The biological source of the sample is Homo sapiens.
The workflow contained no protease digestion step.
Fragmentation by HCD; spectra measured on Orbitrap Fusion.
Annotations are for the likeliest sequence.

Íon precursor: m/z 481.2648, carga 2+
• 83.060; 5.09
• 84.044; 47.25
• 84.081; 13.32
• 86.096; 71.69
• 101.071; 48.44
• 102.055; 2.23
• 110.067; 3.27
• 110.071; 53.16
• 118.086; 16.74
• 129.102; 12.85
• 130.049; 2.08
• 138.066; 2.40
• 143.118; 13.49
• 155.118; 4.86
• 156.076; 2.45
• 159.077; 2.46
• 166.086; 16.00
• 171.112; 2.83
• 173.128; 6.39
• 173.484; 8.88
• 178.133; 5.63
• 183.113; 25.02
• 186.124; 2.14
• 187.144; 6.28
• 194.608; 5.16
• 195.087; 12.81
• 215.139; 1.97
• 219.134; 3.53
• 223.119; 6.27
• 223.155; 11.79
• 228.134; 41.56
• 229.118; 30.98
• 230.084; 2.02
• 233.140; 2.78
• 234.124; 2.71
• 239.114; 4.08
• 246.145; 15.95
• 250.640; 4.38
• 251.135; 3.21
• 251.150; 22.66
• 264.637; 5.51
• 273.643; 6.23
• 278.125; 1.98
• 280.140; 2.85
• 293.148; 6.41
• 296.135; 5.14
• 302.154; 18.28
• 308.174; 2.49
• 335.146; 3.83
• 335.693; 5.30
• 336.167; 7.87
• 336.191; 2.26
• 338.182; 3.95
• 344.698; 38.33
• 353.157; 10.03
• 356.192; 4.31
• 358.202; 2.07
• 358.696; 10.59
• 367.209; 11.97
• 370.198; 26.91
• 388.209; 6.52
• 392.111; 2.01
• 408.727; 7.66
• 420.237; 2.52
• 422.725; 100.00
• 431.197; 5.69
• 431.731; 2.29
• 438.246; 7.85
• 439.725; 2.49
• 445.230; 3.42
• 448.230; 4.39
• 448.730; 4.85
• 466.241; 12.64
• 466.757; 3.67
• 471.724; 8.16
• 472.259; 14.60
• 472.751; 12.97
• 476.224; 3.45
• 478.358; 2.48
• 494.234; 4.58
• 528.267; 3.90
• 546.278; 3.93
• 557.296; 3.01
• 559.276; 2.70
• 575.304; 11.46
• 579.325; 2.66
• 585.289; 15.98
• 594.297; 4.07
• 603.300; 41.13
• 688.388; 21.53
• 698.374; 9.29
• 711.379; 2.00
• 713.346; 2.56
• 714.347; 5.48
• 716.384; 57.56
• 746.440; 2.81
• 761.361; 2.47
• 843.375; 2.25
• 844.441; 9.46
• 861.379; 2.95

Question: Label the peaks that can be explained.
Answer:
m/z 118.086: y1 +V
m/z 246.145: y2 +Q
m/z 711.379: y7
m/z 356.192: y7²⁺
m/z 251.150: b2 +HL
m/z 388.209: b3 +H
m/z 445.230: b4 +G
m/z 223.119: b4²⁺
m/z 546.278: b5 +T
m/z 273.643: b5²⁺
m/z 603.300: b6 +G
m/z 302.154: b6²⁺
m/z 716.384: b7 +I
m/z 358.696: b7²⁺
m/z 844.441: b8 +Q
m/z 422.725: b8²⁺
m/z 228.134: y2-H2O
m/z 229.118: y2-NH3
m/z 557.296: y6-NH3
m/z 233.140: b2-H2O
m/z 370.198: b3-H2O
m/z 528.267: b5-H2O
m/z 264.637: b5-H2O²⁺
m/z 585.289: b6-H2O
m/z 293.148: b6-H2O²⁺
m/z 698.374: b7-H2O
m/z 223.155: a2
m/z 575.304: a6
m/z 688.388: a7
m/z 472.259: precursor-H2O²⁺
m/z 472.751: precursor-NH3²⁺
m/z 143.118: int GI-CO
m/z 159.077: int GT
m/z 171.112: int GI
m/z 195.087: int HG
m/z 278.125: int HGT-H2O
m/z 296.135: int HGT
m/z 308.174: int LHG
m/z 353.157: int HGTG
m/z 84.044: Imm-Q-NH3
m/z 86.096: Imm-L/I
m/z 101.071: Imm-Q
m/z 110.071: Imm-H

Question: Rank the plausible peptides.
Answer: {"HLHGTGIQV": "very strong, 99%"}

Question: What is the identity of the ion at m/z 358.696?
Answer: The ion b7²⁺ accounts for m/z 358.696: the first 7 residues (HLHGTGI), charge 2+.

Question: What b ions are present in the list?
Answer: b2, b3, b4, b5, b6, b7 and b8.

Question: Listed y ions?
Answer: y1, y2 and y7.